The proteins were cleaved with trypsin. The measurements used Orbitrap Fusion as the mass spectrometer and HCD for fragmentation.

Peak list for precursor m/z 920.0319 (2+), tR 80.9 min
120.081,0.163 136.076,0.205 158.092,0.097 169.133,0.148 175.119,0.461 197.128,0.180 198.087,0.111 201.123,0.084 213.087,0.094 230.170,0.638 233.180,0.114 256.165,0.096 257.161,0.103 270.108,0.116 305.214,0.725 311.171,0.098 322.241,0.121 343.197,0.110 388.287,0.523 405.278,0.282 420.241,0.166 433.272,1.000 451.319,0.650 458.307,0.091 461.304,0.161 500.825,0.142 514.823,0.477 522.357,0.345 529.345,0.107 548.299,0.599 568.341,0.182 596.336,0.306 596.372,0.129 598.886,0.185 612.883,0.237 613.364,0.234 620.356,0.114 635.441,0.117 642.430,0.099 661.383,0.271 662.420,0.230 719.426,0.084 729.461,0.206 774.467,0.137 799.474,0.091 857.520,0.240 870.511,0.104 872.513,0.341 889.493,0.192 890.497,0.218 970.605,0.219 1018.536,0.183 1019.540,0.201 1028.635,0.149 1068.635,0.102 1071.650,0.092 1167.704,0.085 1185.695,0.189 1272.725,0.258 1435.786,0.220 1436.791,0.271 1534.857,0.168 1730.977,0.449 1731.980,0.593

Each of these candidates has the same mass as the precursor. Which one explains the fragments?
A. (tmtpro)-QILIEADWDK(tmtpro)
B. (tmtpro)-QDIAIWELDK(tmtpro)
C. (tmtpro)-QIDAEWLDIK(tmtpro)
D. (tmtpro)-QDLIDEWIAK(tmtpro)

(tmtpro)-QDLIDEWIAK(tmtpro), option D.

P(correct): 0.99
Ions assigned: intact tag = 305.214; a1 = 405.278; b1 = 433.272; y1 = 451.319; y2 = 522.357; b2 = 548.299; y3 = 635.441; b3 = 661.383; b4 = 774.467; b5 = 889.493; b5 M+1 = 890.497; b6 = 1018.536; b6 M+1 = 1019.540